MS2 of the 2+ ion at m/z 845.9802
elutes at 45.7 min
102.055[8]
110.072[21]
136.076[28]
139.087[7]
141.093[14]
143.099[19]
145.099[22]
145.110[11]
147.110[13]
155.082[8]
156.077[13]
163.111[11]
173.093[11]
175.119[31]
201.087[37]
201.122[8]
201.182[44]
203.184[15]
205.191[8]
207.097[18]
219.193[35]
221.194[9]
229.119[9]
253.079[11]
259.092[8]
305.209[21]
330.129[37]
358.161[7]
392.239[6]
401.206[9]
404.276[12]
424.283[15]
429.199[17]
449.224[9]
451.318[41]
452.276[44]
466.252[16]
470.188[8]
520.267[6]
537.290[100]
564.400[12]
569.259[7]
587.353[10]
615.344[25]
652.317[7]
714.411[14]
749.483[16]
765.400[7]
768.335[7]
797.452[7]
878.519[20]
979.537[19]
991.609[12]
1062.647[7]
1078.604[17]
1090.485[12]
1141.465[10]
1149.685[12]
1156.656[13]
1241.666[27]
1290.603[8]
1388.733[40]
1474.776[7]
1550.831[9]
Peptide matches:
1) AEEVISAIEGQIK[+304.2054] (99%)
Modified residues: an iTRAQ 8-plex tag on K13 | Molecular formula: C67[13C]7H127N18[15N]O25 | Mass error: +0.2 ppm | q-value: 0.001
Ions assigned:
m/z 102.055: Imm-E
m/z 173.093: a2+
m/z 201.087: b2+
m/z 330.129: b3+
m/z 358.161: int. EEV
m/z 401.206: a4+
m/z 429.199: b4+
m/z 451.318: y1+
m/z 564.400: y2+
m/z 749.483: y4+
m/z 878.519: y5+
m/z 991.609: y6+
m/z 1062.647: y7+
m/z 1149.685: y8+

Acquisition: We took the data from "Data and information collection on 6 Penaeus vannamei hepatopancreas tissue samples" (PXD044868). The sample comes from Penaeus vannamei. Sample conditions: material: hepatopancreas; treatment: white spot syndrome virus infection; time: 12 h post infection. Peptides were produced with trypsin as the protease. MS used: Q Exactive HF.